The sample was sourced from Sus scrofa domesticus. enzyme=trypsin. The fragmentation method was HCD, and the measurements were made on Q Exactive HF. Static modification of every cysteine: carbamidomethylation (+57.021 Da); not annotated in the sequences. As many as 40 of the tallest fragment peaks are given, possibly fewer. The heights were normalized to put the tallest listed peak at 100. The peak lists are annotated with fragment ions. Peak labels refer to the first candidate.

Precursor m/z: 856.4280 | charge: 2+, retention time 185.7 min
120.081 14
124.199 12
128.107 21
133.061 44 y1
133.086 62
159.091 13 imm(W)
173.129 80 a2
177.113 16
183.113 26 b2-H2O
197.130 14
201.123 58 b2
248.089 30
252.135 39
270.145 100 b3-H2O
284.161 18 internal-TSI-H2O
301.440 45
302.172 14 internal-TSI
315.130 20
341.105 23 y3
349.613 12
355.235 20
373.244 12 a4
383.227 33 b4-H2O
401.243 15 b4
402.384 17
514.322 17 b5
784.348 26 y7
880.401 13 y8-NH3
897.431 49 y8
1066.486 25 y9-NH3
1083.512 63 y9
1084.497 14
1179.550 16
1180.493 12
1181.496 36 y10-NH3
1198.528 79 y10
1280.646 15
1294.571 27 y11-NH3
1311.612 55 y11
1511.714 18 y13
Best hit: VTSILDWIQTTIADN with a sodium ion in place of a proton (+21.982 Da); the site is not settled
Confidence in the match: fairly high, 90%